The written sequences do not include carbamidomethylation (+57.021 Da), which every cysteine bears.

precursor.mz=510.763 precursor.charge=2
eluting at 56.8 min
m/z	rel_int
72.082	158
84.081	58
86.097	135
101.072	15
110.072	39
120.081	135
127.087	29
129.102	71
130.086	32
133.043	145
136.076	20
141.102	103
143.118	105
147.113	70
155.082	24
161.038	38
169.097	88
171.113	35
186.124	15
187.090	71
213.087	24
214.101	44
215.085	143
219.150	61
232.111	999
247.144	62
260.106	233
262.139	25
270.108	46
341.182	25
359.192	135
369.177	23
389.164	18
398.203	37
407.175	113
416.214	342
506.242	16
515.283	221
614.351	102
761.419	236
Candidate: CVFVVGPDK
Reliability: 99%
Cleavages seen: 7 of 8 | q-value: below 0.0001 | Neutral mass: 1019.511 Da
Assignments:
147.113	y(1)
262.139	y(2)
359.192	y(3)
416.214	y(4)
515.283	y(5)
614.351	y(6)
761.419	y(7)
260.106	b(2)
407.175	b(3)
506.242	b(4)
129.102	y(1)-H2O
130.086	y(1)-NH3
341.182	y(3)-H2O
398.203	y(4)-H2O
389.164	b(3)-H2O
133.043	a(1)
232.111	a(2)
127.087	int. GP-CO
155.082	int. GP
213.087	int. PD
219.150	int. VF-CO
247.144	int. VF
270.108	int. GPD
369.177	int. VGPD
72.082	V immonium
84.081	K-NH3 immonium
120.081	F immonium

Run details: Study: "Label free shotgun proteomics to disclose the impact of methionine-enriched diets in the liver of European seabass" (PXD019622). Organism(s): Dicentrarchus labrax. Conditions of this sample: material: liver; time: 85 days of feeding. The peptides come from proteins digested with trypsin. Instrument for these spectra: Q Exactive.